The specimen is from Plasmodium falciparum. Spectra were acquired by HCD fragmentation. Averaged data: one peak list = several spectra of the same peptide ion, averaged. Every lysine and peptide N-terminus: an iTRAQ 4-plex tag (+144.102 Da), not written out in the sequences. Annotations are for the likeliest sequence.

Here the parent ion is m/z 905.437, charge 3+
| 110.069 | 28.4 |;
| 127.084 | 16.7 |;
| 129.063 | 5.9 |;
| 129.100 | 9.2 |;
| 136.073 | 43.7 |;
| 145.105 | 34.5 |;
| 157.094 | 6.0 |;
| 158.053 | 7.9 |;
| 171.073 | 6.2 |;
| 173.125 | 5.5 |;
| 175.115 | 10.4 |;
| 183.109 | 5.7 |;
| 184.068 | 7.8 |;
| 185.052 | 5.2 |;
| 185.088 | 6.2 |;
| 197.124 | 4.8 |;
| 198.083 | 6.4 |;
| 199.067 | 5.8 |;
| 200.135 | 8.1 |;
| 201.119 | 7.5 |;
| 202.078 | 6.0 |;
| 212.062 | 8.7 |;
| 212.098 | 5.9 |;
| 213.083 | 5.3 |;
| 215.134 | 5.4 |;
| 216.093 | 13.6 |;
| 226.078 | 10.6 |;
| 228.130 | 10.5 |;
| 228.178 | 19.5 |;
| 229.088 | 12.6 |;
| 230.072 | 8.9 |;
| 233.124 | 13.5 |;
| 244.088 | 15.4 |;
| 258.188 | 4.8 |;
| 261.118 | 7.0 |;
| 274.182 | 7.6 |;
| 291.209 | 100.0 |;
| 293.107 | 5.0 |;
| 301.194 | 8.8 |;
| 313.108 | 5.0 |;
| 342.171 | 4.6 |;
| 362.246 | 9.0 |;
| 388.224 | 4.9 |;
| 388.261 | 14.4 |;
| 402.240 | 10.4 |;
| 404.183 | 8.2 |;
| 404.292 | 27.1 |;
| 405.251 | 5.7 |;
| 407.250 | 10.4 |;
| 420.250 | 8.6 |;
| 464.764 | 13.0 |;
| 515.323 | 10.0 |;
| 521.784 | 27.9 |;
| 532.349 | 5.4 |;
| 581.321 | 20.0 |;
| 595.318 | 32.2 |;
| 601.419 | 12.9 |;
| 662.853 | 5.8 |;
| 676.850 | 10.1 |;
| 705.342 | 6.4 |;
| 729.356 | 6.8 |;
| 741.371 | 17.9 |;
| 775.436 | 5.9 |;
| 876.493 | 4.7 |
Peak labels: y1 = 291.209; y2 = 420.250; b1 = 258.188; b3 = 601.419; b5(2+) = 407.250; b6(2+) = 464.764; b7(2+) = 521.784; b8(2+) = 595.318; b9(2+) = 676.850; b10(2+) = 741.371; y1-NH3 = 274.182; y2-H2O = 402.240; imm Y = 136.073; cleaved tag = 145.105
Top hit: LAKPDDNFYELS[Phospho]PYASDEK
How sure: 0.40
Also possible: LAKPDDNFYELSPY[Phospho]ASDEK (confidence 0.35); LAKPDDNFYELSPYAS[Phospho]DEK (confidence 0.20)